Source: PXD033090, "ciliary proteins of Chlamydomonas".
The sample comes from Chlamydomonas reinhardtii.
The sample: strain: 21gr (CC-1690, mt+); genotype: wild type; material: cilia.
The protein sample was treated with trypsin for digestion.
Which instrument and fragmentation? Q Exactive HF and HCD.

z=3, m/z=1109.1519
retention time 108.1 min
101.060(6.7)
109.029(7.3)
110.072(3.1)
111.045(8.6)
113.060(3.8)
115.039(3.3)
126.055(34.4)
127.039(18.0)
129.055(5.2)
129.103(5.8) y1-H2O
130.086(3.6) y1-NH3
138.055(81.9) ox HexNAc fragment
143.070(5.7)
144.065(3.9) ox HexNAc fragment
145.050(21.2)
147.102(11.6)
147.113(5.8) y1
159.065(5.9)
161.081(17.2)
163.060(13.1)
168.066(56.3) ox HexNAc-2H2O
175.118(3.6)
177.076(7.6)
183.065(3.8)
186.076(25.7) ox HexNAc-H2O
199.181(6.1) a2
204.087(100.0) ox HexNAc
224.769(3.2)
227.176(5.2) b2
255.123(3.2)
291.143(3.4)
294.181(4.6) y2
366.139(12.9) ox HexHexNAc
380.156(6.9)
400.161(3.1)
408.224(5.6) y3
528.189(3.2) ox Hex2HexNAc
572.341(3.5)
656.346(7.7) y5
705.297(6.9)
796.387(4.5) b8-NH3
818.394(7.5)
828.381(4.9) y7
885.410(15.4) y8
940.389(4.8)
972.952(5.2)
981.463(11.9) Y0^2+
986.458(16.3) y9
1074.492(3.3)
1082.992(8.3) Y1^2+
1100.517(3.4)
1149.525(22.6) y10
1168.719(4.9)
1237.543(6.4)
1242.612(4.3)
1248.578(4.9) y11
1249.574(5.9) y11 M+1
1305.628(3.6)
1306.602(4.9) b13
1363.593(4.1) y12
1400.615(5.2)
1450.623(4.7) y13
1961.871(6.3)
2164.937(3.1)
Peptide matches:
* LLGNNSDVYTGGDTFNFK plus an N-glycan near 1363 Da; its composition is open, taking the precursor as the M+1 isotope peak, 0.90